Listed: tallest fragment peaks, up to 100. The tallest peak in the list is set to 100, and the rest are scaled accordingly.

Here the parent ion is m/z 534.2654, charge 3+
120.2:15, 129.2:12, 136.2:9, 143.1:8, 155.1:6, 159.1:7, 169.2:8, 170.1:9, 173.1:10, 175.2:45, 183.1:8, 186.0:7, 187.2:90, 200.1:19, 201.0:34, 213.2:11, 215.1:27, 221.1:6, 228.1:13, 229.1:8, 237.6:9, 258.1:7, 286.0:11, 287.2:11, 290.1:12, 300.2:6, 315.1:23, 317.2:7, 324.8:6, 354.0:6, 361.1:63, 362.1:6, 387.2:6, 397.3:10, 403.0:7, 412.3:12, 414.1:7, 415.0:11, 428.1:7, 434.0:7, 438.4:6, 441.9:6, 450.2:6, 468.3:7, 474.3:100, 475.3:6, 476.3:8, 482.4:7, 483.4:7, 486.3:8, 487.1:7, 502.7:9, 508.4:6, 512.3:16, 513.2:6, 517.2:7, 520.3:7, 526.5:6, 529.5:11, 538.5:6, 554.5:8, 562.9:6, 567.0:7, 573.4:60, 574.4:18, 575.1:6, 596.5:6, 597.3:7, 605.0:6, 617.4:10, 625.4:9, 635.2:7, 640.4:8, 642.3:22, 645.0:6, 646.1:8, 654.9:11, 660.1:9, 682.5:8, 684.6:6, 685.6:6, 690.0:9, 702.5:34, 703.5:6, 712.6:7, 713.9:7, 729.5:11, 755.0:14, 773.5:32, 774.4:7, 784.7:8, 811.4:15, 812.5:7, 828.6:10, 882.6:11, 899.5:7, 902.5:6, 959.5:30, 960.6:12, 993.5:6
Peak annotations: 175.2 y(1); 290.1 y(2); 361.1 y(3); 474.3 y(4); 573.4 y(5); 702.5 y(6); 773.5 y(7); 902.5 y(8); 959.5 y(9); 215.1 b(2); 286.0 b(3); 642.3 b(6); 899.5 b(9); 450.2 b(9)^2+; 713.9 b(14)^2+; 512.3 b(5)-NH3; 811.4 b(8)-NH3; 187.2 a(2); 362.1 y(3) 13C; 475.3 y(4) 13C; 513.2 b(5)-NH3 13C; 574.4 y(5) 13C; 703.5 y(6) 13C; 774.4 y(7) 13C; 812.5 b(8)-NH3 13C; 960.6 y(9) 13C
Proposed peptide: DVAENLGEAEVLADR, probability 0.99
Modified residues: none; Molecular formula: C66H109N19O27; Theoretical neutral mass: 1599.7740 Da; Mass error: +0.2 ppm; Share of listed intensity explained: 50%; Bonds covered: 11 of 14; Protein: DNA gyrase subunit B (gyrB, A0A2N9ARK0); Taxon: Methylorubrum extorquens; Measured neutral mass: 1599.774 Da; Order taken from the database: D1-V2, E4-L6

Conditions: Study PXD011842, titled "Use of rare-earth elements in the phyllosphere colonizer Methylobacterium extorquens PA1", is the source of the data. Derived from Methylorubrum extorquens PA1. Recorded for this sample: strain: PA1; material: bacterial cells. Digestion enzyme: trypsin. For these measurements the instrument was Orbitrap Fusion and fragmentation was done by HCD. Fragment masses are of low resolution, good to about 0.5 m/z.